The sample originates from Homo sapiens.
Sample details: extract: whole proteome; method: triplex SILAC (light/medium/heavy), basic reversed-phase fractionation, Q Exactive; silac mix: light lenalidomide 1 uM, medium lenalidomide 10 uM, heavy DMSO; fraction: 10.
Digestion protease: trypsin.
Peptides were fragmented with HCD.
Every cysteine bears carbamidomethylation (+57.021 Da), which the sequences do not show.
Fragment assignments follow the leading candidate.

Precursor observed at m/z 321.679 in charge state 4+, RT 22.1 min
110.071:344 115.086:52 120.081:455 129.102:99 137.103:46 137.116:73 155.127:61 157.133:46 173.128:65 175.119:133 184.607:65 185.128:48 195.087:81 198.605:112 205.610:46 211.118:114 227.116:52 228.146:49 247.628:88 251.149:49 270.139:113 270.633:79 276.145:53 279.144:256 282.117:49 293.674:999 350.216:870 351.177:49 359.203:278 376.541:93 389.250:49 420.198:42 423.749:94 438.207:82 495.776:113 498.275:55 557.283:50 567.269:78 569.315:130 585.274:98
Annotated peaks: 175.119 -> y1 +R, 359.203 -> y3 +PS, 293.674 -> y5++ +AR, 350.216 -> y6++ +L, 423.749 -> y7++ +F, 495.776 -> y9++ +GS, 376.541 -> y10+++ +H, 351.177 -> b4, 438.207 -> b5 +S, 585.274 -> b6 +F, 498.275 -> y4-NH3, 569.315 -> y5-NH3, 276.145 -> b3-H2O, 420.198 -> b5-H2O, 567.269 -> b6-H2O, 129.102 -> a2, 557.283 -> a6, 157.133 -> LA-CO internal, 185.128 -> LA internal, 195.087 -> HG internal, 228.146 -> AR internal, 282.117 -> HGS internal, 110.071 -> immonium H, 120.081 -> immonium F
Interpretation: GVHGSFLARPSR
Est. probability: 99%
Elemental formula: C56H90N20O15
Protein match: Tyrosine-protein phosphatase non-receptor type 6 (PTPN6, P29350)
Taxon: Homo sapiens
Observed mass: 1282.687 Da
Order not shown by the fragments: G1-V2, A8-R9, P10-S11